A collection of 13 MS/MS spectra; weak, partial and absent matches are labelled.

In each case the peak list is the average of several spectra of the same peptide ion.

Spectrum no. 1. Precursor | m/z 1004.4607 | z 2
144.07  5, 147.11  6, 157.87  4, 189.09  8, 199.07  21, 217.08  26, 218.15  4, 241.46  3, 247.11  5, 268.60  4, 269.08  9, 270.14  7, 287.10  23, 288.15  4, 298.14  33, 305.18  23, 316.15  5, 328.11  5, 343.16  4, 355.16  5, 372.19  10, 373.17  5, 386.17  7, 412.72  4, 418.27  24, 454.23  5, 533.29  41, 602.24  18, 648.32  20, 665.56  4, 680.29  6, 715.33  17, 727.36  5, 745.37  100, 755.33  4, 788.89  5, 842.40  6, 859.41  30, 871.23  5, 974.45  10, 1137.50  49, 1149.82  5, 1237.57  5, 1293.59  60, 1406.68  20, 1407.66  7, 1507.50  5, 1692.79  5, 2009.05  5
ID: DTVGNN[Deamidated]IGVYDNPN[Deamidated]DLSAK, uncertain, 50%; DTVGN[Deamidated]NIGVYDNPN[Deamidated]DLSAK, uncertain, 45%
Organism: Escherichia coli
Annotated peaks for the leading candidate:
745.37 y7
1293.59 y12
1137.50 y10
533.29 y5
298.14 b3-H2O
859.41 y8
217.08 b2
418.27 y4
287.10 internal GNN[Deamidated]
305.18 y3
199.07 b2-H2O
648.32 y6
1406.68 y13
602.24 b6
715.33 b7
372.19 internal TVGN
974.45 y9
189.09 a2
386.17 internal VGNN[Deamidated]
842.40 y8-NH3
147.11 y1
373.17 b4
1692.79 y16
328.11 internal PN[Deamidated]D
355.16 b4-H2O
727.36 y7-H2O
316.15 b3
288.15 a3
343.16 internal NN[Deamidated]I
755.33 b8-NH3
218.15 y2

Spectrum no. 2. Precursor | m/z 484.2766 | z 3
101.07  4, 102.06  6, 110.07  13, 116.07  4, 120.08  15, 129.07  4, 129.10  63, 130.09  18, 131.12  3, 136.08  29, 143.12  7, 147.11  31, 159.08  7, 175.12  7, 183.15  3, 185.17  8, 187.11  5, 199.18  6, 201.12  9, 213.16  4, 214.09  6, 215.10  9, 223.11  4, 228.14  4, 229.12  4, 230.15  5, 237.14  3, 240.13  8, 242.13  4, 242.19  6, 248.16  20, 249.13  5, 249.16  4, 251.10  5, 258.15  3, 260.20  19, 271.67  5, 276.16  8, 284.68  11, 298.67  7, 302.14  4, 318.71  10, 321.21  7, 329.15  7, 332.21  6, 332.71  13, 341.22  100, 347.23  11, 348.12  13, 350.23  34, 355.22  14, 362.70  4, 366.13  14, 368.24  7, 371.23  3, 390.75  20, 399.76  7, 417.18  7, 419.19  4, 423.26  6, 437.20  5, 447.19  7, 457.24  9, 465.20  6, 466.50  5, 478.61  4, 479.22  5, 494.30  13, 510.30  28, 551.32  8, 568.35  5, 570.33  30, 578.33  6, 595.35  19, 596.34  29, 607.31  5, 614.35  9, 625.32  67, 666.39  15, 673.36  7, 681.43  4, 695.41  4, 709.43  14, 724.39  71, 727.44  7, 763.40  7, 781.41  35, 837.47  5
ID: EKKDLIVDSYIK, secure, 99%
PTMs: none; Organism: Escherichia coli
Annotated peaks:
724.39 y6
625.32 y5
129.10 y1-H2O
147.11 y1
596.34 b5-H2O
136.08 immonium Y
510.30 y4
260.20 y2
130.09 y1-NH3
709.43 b6-H2O
366.13 internal DSY
355.22 b6-H2O(2+)
348.12 internal DSY-H2O
614.35 b5
240.13 b2-H2O
727.44 b6
298.67 b5-H2O(2+)
242.19 y2-H2O
423.26 y3
102.06 a1
465.20 internal VDSY
479.22 internal DSYI
230.15 a2
837.47 y7
607.31 y5-H2O
302.14 internal VDS
242.13 b4-H2O(2+)
362.70 y6(2+)
478.61 prec-NH3(3+)
258.15 b2

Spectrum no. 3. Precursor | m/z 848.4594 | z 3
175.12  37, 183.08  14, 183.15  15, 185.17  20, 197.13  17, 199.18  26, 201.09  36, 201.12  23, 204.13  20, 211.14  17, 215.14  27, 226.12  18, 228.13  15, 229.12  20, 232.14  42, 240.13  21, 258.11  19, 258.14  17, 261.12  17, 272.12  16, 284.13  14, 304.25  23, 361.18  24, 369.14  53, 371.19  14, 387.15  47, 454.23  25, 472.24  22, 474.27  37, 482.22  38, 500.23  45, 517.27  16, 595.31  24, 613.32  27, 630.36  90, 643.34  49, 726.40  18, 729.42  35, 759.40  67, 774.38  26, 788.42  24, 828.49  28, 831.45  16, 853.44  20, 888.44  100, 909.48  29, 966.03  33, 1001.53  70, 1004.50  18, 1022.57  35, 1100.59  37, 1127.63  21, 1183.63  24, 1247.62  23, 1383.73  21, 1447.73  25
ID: EAADIILLEKSLM[Oxidation]VLEEGVIEGR, secure, 99%
PTMs: oxidation on M13; Organism: Escherichia coli
Annotated peaks:
888.44 y8
630.36 y6
1001.53 y9
759.40 y7
369.14 b4-H2O
387.15 b4
500.23 b5
232.14 y2
482.22 b5-H2O
175.12 y1
474.27 y4
1100.59 y10
201.09 b2
1022.57 y18(2+)
966.03 y17(2+)
909.48 y16(2+)
613.32 b6
1447.73 y13
595.31 b6-H2O
788.42 y14(2+)
361.18 y3
1183.63 y11-CH4SO
201.12 internal SL
1247.62 y11
472.24 a5
1127.63 y20-H2O(2+)
1383.73 y13-CH4SO
240.13 internal EK-H2O
229.12 internal DI
258.11 internal AAD
726.40 b7
258.14 internal EK
261.12 internal LM[Oxidation]
272.12 b3
371.19 y7-H2O(2+)
183.08 b2-H2O

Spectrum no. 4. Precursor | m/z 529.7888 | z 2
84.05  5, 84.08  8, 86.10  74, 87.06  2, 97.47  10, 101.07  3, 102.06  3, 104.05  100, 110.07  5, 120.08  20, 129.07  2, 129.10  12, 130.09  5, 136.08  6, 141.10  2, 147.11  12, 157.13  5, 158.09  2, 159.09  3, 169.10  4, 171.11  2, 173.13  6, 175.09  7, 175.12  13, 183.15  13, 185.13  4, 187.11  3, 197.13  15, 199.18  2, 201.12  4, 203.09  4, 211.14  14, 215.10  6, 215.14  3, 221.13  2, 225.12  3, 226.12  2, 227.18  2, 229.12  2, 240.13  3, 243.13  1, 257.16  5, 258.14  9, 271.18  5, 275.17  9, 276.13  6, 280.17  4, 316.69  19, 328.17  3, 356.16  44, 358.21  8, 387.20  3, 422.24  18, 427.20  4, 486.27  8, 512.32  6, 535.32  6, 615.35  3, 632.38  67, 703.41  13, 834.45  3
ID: E[Glu->pyro-Glu]IMAPLFQK, secure, 99%
PTMs: cyclisation to pyroglutamate on E1; Organism: Escherichia coli
Annotated peaks:
104.05 immonium M
86.10 immonium L/I
632.38 y5
356.16 b3
120.08 immonium F
316.69 y5(2+)
422.24 y3
197.13 a2
211.14 internal PL
703.41 y6
183.15 internal PL-CO
129.10 y1-H2O
147.11 y1
275.17 y2
258.14 y2-NH3
358.21 internal PLF
486.27 internal PLFQ
84.08 immonium K-NH3
175.09 internal MA-CO
276.13 internal FQ
535.32 y4
257.16 y2-H2O
130.09 y1-NH3
84.05 a1
427.20 b4
169.10 internal AP
203.09 internal MA
225.12 b2
834.45 y7
328.17 a3
101.07 immonium Q
615.35 y5-NH3
141.10 internal AP-CO

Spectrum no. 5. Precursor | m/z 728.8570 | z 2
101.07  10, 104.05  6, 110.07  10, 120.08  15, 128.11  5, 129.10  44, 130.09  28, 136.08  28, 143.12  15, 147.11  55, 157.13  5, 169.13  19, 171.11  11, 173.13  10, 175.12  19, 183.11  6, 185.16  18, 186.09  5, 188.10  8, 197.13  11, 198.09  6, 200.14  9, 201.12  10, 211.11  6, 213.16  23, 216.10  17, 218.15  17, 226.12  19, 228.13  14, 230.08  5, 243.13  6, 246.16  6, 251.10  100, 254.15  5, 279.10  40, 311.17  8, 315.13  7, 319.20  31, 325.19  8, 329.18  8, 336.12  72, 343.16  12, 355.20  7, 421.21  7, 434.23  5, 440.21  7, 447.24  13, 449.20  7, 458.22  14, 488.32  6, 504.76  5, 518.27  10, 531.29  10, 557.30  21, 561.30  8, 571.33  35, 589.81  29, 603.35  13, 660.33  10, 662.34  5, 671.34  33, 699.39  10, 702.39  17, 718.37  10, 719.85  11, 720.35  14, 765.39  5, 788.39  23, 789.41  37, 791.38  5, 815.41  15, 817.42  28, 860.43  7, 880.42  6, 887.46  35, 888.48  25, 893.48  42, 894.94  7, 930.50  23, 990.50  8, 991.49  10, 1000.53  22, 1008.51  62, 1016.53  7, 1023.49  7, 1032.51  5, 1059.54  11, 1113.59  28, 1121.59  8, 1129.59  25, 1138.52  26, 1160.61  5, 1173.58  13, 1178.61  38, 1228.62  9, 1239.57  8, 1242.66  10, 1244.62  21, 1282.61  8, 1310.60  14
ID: DYGIDGFRVDTAK, secure, 99%
PTMs: none; Organism: Escherichia coli
Annotated peaks:
251.10 a2
336.12 b3
1008.51 y9
147.11 y1
129.10 y1-H2O
893.48 y8
279.10 b2
1178.61 y11
671.34 y12(2+)
319.20 y3
589.81 y11(2+)
136.08 immonium Y
130.09 y1-NH3
1138.52 b10
218.15 y2
120.08 immonium F
143.12 internal GI-CO
720.35 prec-H2O(2+) 13C
1310.60 b12
447.24 y8(2+)
343.16 internal GIDG
719.85 prec-H2O(2+)
171.11 internal GI
518.27 internal FRVD
201.12 y2-NH3
200.14 y2-H2O
1239.57 b11
1121.59 y10
561.30 y10(2+)
990.50 y9-H2O
1282.61 a12
1023.49 b9
421.21 a4
449.20 b4
434.23 y4
1160.61 y11-H2O
662.34 y12-H2O(2+)
504.76 y9(2+)

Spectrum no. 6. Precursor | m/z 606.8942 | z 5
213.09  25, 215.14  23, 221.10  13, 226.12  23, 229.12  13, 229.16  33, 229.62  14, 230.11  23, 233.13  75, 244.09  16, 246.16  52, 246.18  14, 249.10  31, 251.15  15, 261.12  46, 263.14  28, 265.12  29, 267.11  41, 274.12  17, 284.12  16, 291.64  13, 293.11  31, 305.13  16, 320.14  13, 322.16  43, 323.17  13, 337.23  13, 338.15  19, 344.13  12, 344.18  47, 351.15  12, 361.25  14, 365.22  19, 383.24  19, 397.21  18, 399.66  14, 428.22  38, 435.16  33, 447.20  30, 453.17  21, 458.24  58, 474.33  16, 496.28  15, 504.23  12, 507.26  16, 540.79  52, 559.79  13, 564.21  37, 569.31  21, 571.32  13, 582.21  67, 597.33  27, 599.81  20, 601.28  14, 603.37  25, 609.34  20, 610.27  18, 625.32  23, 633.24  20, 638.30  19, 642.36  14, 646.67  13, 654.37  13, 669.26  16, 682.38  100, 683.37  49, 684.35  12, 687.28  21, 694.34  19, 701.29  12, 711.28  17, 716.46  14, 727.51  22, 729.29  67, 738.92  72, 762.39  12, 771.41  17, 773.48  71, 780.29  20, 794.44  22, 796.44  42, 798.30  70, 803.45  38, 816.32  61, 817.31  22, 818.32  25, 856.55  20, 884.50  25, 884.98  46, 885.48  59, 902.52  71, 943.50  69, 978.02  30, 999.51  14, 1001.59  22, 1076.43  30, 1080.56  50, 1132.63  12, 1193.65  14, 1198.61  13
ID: EHADEFSPYWYELGLLHFLNGEHVK, secure, 99%
PTMs: none
Annotated peaks:
682.38 y12(2+)
233.13 internal PY-CO
738.92 y13(2+)
798.30 b7-H2O
943.50 y8
729.29 b6
582.21 b5
816.32 b7
885.48 y15(2+) 13C
540.79 y9(2+)
1080.56 y9
884.98 y15(2+)
261.12 internal PY
796.44 y7
267.11 b2
803.45 y14(2+)
564.21 b5-H2O
229.16 y2-NH3
435.16 b4-H2O
249.10 b2-H2O
293.11 internal YE
447.20 internal PYW
1076.43 b9
978.02 y16(2+)
265.12 internal YE-CO
597.33 y10(2+)
817.31 b7 13C
794.44 y14-H2O(2+)
569.31 y5
453.17 b4
338.15 b3
383.24 y3
610.27 internal PYWY
711.28 b6-H2O
251.15 internal LH
1193.65 y10
246.18 y2
399.66 b7-H2O(2+)
320.14 b3-H2O
701.29 a6

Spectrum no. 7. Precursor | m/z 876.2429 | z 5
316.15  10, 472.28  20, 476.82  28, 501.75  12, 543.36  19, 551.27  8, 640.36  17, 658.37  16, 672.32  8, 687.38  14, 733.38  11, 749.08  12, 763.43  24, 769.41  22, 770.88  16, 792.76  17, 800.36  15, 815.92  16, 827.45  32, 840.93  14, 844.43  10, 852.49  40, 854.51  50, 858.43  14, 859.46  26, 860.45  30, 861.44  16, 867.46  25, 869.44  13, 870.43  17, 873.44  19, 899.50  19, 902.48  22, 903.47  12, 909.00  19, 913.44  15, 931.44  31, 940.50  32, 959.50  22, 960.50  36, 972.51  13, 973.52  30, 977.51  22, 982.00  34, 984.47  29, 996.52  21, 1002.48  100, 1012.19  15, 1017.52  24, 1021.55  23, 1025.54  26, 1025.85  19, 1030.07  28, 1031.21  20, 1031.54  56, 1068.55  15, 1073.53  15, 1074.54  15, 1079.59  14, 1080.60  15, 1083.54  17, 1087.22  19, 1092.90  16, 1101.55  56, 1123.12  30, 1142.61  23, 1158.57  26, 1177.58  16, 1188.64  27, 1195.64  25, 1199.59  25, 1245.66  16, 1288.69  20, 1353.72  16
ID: ELGMHSYLAVGQGSQNESLMSVIEYKGNASEDARPIVLVGK, probable, 90%
PTMs: none; Organism: Escherichia coli
Annotated peaks:
1002.48 b9
1101.55 b10
1031.54 y29(3+) 13C
940.50 y26(3+)
931.44 b8
973.52 y18(2+)
1123.12 y21(2+)
984.47 b9-H2O
1030.07 y19(2+)
476.82 y9(2+)
1188.64 y22(2+)
859.46 y24(3+)
1158.57 b11
763.43 y15(2+)
1021.55 y19-NH3(2+)
902.48 y25(3+)
1031.21 y29(3+)
1288.69 y24(2+)
909.00 y17(2+)
792.76 y22(3+)
1083.54 b10-H2O
1092.90 y31(3+)
913.44 b8-H2O
1012.19 y28(3+)
1079.59 y20(2+)
501.75 b9(2+)
749.08 y21(3+)
551.27 b10(2+)
672.32 b13(2+)

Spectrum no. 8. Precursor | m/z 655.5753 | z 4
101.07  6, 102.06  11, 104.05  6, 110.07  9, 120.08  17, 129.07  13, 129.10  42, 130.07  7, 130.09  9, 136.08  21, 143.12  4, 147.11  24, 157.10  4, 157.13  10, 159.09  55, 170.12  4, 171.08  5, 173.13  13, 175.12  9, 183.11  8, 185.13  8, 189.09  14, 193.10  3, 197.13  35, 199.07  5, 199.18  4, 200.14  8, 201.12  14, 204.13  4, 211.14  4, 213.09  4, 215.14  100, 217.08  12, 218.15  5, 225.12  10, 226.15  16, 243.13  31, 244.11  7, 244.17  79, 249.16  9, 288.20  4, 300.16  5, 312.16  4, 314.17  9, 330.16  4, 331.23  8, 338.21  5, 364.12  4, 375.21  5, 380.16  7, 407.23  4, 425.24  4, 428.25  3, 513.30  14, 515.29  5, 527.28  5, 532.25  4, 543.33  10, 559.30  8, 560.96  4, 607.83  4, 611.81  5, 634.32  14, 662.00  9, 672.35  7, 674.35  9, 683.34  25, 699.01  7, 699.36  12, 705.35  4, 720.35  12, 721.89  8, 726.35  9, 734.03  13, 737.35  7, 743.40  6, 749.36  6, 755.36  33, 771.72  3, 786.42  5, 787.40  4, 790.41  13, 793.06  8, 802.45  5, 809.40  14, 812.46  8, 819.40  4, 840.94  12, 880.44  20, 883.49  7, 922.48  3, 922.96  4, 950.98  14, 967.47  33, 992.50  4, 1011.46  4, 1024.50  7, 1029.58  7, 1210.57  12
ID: EILSEM[Oxidation]GYTHVENAGGLKDIAMPK, secure, 99%
PTMs: oxidation on M6; Organism: Escherichia coli
Annotated peaks:
215.14 a2
244.17 y2
129.10 y1-H2O
755.36 y21(3+)
243.13 b2
683.34 y19(3+)
147.11 y1
136.08 immonium Y
226.15 y2-H2O
201.12 internal LS
634.32 y18(3+)
950.98 y18(2+)
189.09 internal SE-CO
173.13 internal LS-CO
790.41 y15(2+)
129.07 internal AG
840.94 y16(2+)
217.08 internal SE
102.06 a1
225.12 b2-H2O
157.13 internal IA-CO
130.09 y1-NH3
674.35 y6
110.07 immonium H
726.35 y20(3+)
721.89 y14(2+)
793.06 y22(3+)
185.13 internal IA
183.11 internal LS-H2O
1029.58 y10
672.35 y13(2+)
1024.50 y19(2+)
101.07 internal AG-CO
104.05 immonium M
527.28 y15(3+)
802.45 y7
375.21 y3
338.21 b3-H2O
515.29 y10(2+)
300.16 internal DIA
199.07 internal SE-H2O
560.96 y16(3+)
312.16 internal LSE-H2O
992.50 y19-CH4SO(2+)
330.16 internal LSE
607.83 y12(2+)
364.12 internal SEM[Oxidation]
425.24 b4-H2O
428.25 internal KDIA

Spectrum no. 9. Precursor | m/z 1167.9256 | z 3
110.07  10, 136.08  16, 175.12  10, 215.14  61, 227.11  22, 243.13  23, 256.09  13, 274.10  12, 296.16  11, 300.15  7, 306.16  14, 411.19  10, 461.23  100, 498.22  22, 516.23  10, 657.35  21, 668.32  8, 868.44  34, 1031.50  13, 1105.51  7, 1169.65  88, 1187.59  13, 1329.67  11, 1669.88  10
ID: EIADSIGAYLFVDMAHVAGLVAAGVYPNPVPHAH, probable, 90%
PTMs: none; Organism: Escherichia coli
Annotated peaks:
461.23 y4
215.14 a2
868.44 y8
243.13 b2
227.11 y2
498.22 b5-H2O
657.35 y6
136.08 immonium Y
306.16 internal PHA
256.09 internal ADS-H2O
1187.59 y11
1031.50 y9
274.10 internal ADS
296.16 b3-H2O
1329.67 y13
411.19 b4-H2O
1669.88 y17
110.07 immonium H
516.23 b5
668.32 b7-H2O
300.15 internal IAD

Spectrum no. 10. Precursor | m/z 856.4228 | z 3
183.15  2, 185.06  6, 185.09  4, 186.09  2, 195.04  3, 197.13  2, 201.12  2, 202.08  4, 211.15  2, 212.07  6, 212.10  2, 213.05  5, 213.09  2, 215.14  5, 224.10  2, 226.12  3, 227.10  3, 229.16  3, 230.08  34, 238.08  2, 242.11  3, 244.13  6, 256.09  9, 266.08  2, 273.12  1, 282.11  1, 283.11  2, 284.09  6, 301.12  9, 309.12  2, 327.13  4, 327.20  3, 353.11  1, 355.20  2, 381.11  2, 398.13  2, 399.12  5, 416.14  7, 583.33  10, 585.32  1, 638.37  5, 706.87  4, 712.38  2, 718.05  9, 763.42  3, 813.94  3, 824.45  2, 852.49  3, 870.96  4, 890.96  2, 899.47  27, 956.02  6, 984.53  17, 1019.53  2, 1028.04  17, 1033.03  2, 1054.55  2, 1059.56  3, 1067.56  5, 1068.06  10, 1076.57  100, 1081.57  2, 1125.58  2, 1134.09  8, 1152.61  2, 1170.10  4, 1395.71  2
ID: DNADPSGLGNTLGWAWAWPLNRR, secure, 99%
PTMs: none; Organism: Escherichia coli
Annotated peaks:
1076.57 y19(2+)
230.08 b2
899.47 y15(2+)
984.53 y17(2+)
1028.04 y18(2+)
1068.06 y19-NH3(2+)
301.12 b3
1134.09 y20(2+)
416.14 b4
956.02 y16(2+)
284.09 b3-NH3
212.07 b2-H2O
1067.56 y19-H2O(2+)
213.05 b2-NH3
215.14 internal TL
638.37 y5-NH3
399.12 b4-NH3
202.08 a2
870.96 y14(2+)
706.87 y11(2+)
185.09 internal PS
813.94 y13(2+)
763.42 y12(2+)
242.11 internal PSG
1019.53 y18-NH3(2+)
183.15 internal PL-CO
211.15 internal PL
283.11 b3-H2O
1152.61 y9-NH3
1395.71 y11-NH3
1125.58 y20-NH3(2+)
213.09 internal DP
1081.57 y8-NH3
197.13 internal TL-H2O
824.45 y6-NH3
890.96 y15-NH3(2+)
224.10 internal PSG-H2O
186.09 internal NA
355.20 internal PSGL
398.13 b4-H2O
273.12 a3
585.32 y9(2+)

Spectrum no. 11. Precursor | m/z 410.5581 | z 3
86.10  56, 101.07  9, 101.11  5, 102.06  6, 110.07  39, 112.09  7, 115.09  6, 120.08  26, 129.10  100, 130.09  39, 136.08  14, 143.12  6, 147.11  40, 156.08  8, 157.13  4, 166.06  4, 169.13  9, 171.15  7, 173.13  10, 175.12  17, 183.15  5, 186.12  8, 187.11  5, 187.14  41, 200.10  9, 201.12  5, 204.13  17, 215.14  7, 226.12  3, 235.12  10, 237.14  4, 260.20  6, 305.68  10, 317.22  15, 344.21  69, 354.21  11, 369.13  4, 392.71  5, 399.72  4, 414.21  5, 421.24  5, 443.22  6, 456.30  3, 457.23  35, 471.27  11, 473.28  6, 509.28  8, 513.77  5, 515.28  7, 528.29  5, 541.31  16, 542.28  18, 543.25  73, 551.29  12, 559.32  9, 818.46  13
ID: ERAADVRDIGK, secure, 99%
PTMs: none; Organism: Escherichia coli
Annotated peaks:
129.10 y1-H2O
543.25 b5
344.21 y6(2+)
86.10 immonium L/I
147.11 y1
130.09 y1-NH3
457.23 b8(2+)
542.28 b10(2+)
204.13 y2
317.22 y3
186.12 y2-H2O
112.09 immonium R-NH3
102.06 a1
414.21 internal RAAD
101.11 immonium K
513.77 b9(2+)
187.11 y2-NH3
399.72 b7(2+)

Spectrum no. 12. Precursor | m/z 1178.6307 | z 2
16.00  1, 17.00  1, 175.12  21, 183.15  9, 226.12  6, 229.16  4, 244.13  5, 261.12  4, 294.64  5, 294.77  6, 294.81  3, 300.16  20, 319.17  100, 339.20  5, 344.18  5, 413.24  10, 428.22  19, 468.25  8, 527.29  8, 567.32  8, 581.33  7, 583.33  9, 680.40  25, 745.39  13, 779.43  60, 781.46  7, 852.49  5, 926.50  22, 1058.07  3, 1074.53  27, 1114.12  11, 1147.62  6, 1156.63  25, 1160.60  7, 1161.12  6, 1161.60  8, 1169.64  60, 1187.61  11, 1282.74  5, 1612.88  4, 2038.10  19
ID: ELGLVATDTLRLPMTPITDSGR, probable, 90%
PTMs: none; Organism: Escherichia coli
Annotated peaks:
319.17 y3
779.43 y14(2+)
1074.53 y10
175.12 y1
300.16 b3
2038.10 b19
745.39 y7
1114.12 y21(2+)
1187.61 y11
413.24 b4
1282.74 b12

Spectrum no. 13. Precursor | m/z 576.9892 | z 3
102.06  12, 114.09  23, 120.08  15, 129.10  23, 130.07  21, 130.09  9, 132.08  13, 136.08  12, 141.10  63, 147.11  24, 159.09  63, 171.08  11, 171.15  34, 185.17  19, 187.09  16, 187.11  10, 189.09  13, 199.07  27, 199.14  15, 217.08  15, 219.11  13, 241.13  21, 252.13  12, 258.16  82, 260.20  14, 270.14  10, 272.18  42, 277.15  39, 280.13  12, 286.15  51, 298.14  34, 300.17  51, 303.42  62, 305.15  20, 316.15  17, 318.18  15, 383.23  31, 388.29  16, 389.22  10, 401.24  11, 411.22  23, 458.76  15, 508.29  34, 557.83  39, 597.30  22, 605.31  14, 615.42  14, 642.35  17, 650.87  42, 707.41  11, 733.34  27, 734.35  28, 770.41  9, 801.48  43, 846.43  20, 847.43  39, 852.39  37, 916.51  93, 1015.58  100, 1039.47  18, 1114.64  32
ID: ESVIWVVDGENIKLK, secure, 99%
PTMs: none
Annotated peaks:
1015.58 y9
916.51 y8
258.16 internal WV-CO
159.09 immonium W
300.17 internal IW
286.15 internal WV
801.48 y7
650.87 y11(2+)
272.18 internal IW-CO
557.83 y10(2+)
298.14 b3-H2O
171.15 internal VV-CO
508.29 y9(2+)
1114.64 y10
199.07 b2-H2O
147.11 y1
411.22 b4-H2O
129.10 y1-H2O
597.30 b5-H2O
642.35 y11-NH3(2+)
316.15 b3
388.29 y3
458.76 y8(2+)
217.08 b2
199.14 internal VV
260.20 y2
615.42 y5
189.09 a2
102.06 a1
401.24 y7(2+)
707.41 y12(2+)
187.11 internal SV
130.09 y1-NH3

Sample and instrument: The biological material was derived from Escherichia coli. The method of fragmentation was HCD.